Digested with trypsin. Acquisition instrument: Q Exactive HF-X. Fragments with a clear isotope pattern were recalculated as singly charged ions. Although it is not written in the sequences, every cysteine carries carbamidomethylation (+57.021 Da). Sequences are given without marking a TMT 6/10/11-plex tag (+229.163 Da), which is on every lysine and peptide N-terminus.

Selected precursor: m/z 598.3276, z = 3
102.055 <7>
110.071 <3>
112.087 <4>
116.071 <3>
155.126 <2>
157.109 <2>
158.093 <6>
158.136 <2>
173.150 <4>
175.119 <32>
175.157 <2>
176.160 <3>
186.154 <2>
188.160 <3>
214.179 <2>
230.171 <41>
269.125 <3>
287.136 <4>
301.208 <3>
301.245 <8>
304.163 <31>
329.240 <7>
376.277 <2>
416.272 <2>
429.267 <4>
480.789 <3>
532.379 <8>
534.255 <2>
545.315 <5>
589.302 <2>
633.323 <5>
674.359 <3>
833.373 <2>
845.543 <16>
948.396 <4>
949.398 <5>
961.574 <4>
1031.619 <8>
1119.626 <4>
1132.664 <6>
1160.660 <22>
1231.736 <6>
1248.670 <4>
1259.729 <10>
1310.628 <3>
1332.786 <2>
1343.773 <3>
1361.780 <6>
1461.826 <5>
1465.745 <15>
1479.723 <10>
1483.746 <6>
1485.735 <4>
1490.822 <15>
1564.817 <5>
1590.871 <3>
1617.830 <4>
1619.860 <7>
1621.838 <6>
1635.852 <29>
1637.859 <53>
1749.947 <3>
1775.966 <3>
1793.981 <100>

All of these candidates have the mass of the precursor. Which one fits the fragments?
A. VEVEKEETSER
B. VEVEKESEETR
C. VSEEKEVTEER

C, VSEEKEVTEER. Matched fragment ions of the b and y series: 3 for A, 4 for B and 13 for C.

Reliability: 99%
Fragment annotation: {"y1+": 175.119, "y2+": 304.163, "y4+": 534.255, "y5+": 633.323, "y7+": 1119.626, "y8+": 1248.670, "b1+": 329.240, "b2+": 416.272, "b3+": 545.315, "b4+": 674.359, "b5+": 1031.619, "b6+": 1160.660, "b7+": 1259.729, "y1-H2O+": 157.109, "y1-NH3+": 158.093, "y2-NH3+": 287.136, "a1+": 301.245, "a6+": 1132.664, "a7+": 1231.736, "Imm-E": 102.055, "Imm-R-NH3": 112.087, "intact tag": 230.171}